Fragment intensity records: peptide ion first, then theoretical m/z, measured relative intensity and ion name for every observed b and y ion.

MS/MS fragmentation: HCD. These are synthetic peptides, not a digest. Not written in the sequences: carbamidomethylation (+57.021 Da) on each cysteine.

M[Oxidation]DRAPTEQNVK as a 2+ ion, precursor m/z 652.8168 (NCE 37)
147.113 100 y1
246.181 54 y2
263.070 5 b2
294.134 4 b5(2+)
344.658 9 b6(2+)
360.224 31 y3
408.217 2 y7(2+)
409.179 31 b7(2+)
419.171 15 b3
473.208 32 b8(2+)
488.283 12 y4
490.208 38 b4
521.786 25 y9(2+)
530.230 12 b9(2+)
579.299 8 y10(2+)
587.261 4 b5
617.325 6 y5
688.308 40 b6
718.373 4 y6
815.426 25 y7
817.351 94 b7
886.463 11 y8
945.409 66 b8
1059.452 65 b9
1158.521 9 b10

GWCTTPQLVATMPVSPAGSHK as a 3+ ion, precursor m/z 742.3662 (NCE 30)
147.113 2 y1
244.108 33 b2
404.139 11 b3
428.225 2 y4
440.238 21 y9(2+)
596.315 26 y6
683.347 25 y7
782.416 7 y8
810.432 20 y16(2+)
831.345 2 b7
879.468 100 y9
944.429 6 b8
991.495 7 y19(2+)
1010.509 18 y10
1111.556 18 y11
1182.594 26 y12
1281.662 9 y13
1394.746 3 y14

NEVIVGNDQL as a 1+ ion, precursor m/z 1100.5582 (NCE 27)
244.093 27 b2
260.160 10 y2
343.161 85 b3
375.187 4 y3
456.245 100 b4
489.230 5 y4
546.252 28 y5
555.314 44 b5
612.335 9 b6
645.320 81 y6
726.378 10 b7
758.404 38 y7
841.405 12 b8
857.473 9 y8
969.464 12 b9

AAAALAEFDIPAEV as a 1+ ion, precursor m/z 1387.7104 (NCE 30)
143.081 3 b2
214.119 26 b3
247.129 4 y2
285.156 66 b4
318.166 3 y3
398.240 100 b5
415.219 57 y4
469.277 66 b6
528.303 11 y5
598.320 63 b7
745.388 25 b8
860.415 63 b9
973.499 6 b10

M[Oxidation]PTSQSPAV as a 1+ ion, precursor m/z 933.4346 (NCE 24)
245.095 3 b2
286.176 25 y3
346.143 4 b3
373.208 10 y4
433.175 4 b4
501.267 4 y5
561.234 29 b5
588.299 6 y6
648.266 100 b6
689.346 10 y7
745.319 3 b7
786.399 3 y8
816.356 18 b8

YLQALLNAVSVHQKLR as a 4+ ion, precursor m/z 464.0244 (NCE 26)
175.119 6 y1
277.155 9 b2
288.203 4 y2
322.866 1 y8(3+)
341.211 22 y5(2+)
384.560 2 y10(3+)
390.746 8 y6(2+)
405.213 22 b3
416.298 4 y3
422.254 2 y11(3+)
434.262 91 y7(2+)
476.250 42 b4
483.796 68 y8(2+)
519.314 66 y9(2+)
544.357 13 y4
576.336 100 y10(2+)
589.334 36 b5
632.878 17 y11(2+)
681.415 21 y5
689.420 5 y12(2+)
702.419 8 b6
724.938 4 y13(2+)
780.484 5 y6
816.461 4 b7
867.516 21 y7
887.499 4 b8
966.584 2 y8

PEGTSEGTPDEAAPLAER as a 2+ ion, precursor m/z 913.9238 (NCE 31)
175.119 11 y1
227.103 21 b2
284.124 16 b3
375.199 7 y3
385.172 11 b4
472.204 5 b5
585.336 36 y5
601.246 8 b6
656.373 14 y6
727.410 8 y7
759.316 6 b8
856.452 20 y8
1068.532 100 y10
1169.580 13 y11
1226.601 35 y12
1355.644 11 y13
1442.676 20 y14
1600.745 7 y16

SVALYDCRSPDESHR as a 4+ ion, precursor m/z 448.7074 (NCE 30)
156.593 1 y2(2+)
175.119 12 y1
187.108 19 b2
200.109 2 y3(2+)
258.145 5 b3
312.178 2 y2
370.670 1 y6(2+)
381.837 2 y9(3+)
399.210 8 y3
474.534 5 y11(3+)
492.236 3 y8(2+)
512.228 1 y12(3+)
528.253 14 y4
572.252 58 y9(2+)
629.765 44 y10(2+)
643.279 3 y5
711.297 100 y11(2+)
740.332 5 y6
767.839 9 y12(2+)
827.364 3 y7

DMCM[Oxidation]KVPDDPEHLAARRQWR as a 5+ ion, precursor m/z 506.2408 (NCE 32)
175.119 7 y1
247.075 3 b2
323.183 1 y4(2+)
341.621 2 b5(2+)
391.156 1 b6(2+)
398.564 13 y9(3+)
401.233 1 y5(2+)
407.105 3 b3
436.752 1 y6(2+)
441.578 1 y10(3+)
472.270 3 y7(2+)
473.929 100 y11(3+)
489.257 1 y3
512.271 23 y12(3+)
528.812 4 y8(2+)
550.613 11 y13(3+)
554.141 3 b4
582.964 66 y14(3+)
597.342 8 y9(2+)
615.987 3 y15(3+)
658.685 1 y16(3+)
661.863 2 y10(2+)
682.236 2 b5
710.389 16 y11(2+)
767.903 4 y12(2+)
781.304 2 b6
825.416 5 y13(2+)
873.943 3 y14(2+)

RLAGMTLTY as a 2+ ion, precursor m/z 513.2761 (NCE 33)
182.081 76 y1
270.192 1 b2
283.129 64 y2
315.673 4 b6(2+)
341.230 2 b3
372.215 1 b7(2+)
396.213 1 y3
398.251 5 b4
422.739 20 b8(2+)
529.292 22 b5
630.339 69 b6
743.423 100 b7
844.471 42 b8

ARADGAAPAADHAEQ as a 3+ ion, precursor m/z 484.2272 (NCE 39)
147.076 25 y1
228.146 8 b2
236.119 1 b5(2+)
271.638 2 b6(2+)
276.119 2 y2
299.183 6 b3
307.156 1 b7(2+)
347.156 5 y3
355.683 1 b8(2+)
371.162 1 y7(2+)
391.201 1 b9(2+)
414.210 100 b4
419.688 10 y8(2+)
455.207 1 y9(2+)
471.231 28 b5
484.215 12 y4
542.268 72 b6
552.763 2 b12(2+)
588.281 1 b13(2+)
599.242 5 y5
612.268 1 y13(2+)
613.305 52 b7
670.279 9 y6
741.316 13 y7
781.395 1 b9
838.369 7 y8
852.432 1 b10
967.459 5 b11

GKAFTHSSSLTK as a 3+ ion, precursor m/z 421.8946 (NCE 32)
147.113 79 y1
186.124 58 b2
248.160 58 y2
257.161 14 b3
321.672 6 b6(2+)
380.203 69 y7(2+)
408.704 7 b8(2+)
430.727 59 y8(2+)
448.277 14 y4
452.220 13 b9(2+)
504.261 38 y9(2+)
505.277 9 b5
508.762 8 b10(2+)
535.309 32 y5
539.780 100 y10(2+)
622.341 91 y6
759.400 40 y7
860.447 33 y8
903.432 8 b9

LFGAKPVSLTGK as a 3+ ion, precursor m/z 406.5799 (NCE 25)
147.113 7 y1
204.134 5 y2
261.160 12 b2
305.182 6 y3
318.181 2 b3
351.213 5 y7(2+)
415.261 11 y8(2+)
418.266 2 y4
479.290 100 y10(2+)
505.298 6 y5
552.824 92 y11(2+)
701.419 52 y7
800.466 2 b8
829.514 2 y8

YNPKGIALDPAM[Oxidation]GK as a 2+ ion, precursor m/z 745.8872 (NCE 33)
147.113 4 y1
204.134 14 y2
278.114 25 b2
351.170 21 y3
375.166 1 b3
422.207 5 y4
486.761 1 b9(2+)
503.261 1 b4
519.260 100 y5
535.287 2 b10(2+)
558.808 11 y11(2+)
560.283 8 b5
607.334 42 y12(2+)
634.286 11 y6
664.356 4 y13(2+)
673.367 8 b6
744.404 3 b7
747.371 8 y7
818.408 20 y8
857.488 2 b8
931.492 5 y9
972.515 14 b9
988.513 32 y10
1116.608 4 y11
1140.605 2 b11
1213.661 7 y12